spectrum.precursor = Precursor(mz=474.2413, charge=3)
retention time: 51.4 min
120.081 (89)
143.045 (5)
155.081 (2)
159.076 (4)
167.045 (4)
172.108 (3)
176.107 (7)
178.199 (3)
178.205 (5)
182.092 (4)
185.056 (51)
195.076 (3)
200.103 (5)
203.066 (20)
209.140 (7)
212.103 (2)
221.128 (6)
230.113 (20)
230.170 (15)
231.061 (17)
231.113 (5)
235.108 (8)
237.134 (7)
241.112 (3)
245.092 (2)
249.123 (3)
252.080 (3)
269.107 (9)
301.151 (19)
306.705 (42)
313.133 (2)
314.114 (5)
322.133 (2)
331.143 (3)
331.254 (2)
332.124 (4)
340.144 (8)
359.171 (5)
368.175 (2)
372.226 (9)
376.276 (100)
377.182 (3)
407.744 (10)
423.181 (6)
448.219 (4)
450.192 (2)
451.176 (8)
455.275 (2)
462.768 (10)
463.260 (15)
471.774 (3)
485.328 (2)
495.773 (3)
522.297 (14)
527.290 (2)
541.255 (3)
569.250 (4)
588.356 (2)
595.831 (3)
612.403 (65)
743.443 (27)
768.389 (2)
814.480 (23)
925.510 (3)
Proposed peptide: DDFTQAMHVK[TMT6plex]
Match confidence: 0.99
Other candidates: nothing close
Mods: a TMT 6/10/11-plex tag on K10; Molecular formula: C59[13C]4H98N15[15N]O19S; Matched intensity: 78%; Bonds covered: 7 of 9; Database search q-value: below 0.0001; Organism: Mus musculus; Measured neutral mass: 1419.702 Da; Order not shown by the fragments: H8-V9
Identified fragments: 120.081 = imm(F), 172.108 = int QA-CO, 200.103 = int QA, 203.066 = a2, 209.140 = int HV-CO, 212.103 = int TQ-H2O, 221.128 = int FT-CO, 230.113 = int TQ, 230.170 = tag ion, 231.061 = b2, 231.113 = int FT-H2O, 237.134 = int HV, 241.112 = int MH-CO, 249.123 = int FT, 269.107 = int MH, 301.151 = int TQA, 306.705 = y3^2, 331.143 = int QAM, 340.144 = int AMH, 359.171 = int FTQ-H2O, 368.175 = int MHV, 372.226 = y4^2, 376.276 = y1, 377.182 = int FTQ, 407.744 = y5^2, 448.219 = int FTQA, 463.260 = y6-NH3^2, 471.774 = y6^2, 522.297 = y7^2, 595.831 = y8^2, 612.403 = y3, 743.443 = y4, 814.480 = y5, 925.510 = y6-NH3

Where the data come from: Sample origin: Mus musculus. Experimental condition: run type: fraction series; material: liver; genotype: Hlcs floxed; time: 24 h fasted; tmt mix: eGFP-injected control and iCre-injected Hlcs liver knockout; fraction: 20. The protein sample was treated with trypsin for digestion. Instrument used: Orbitrap Fusion Lumos. Fragmentation used: HCD.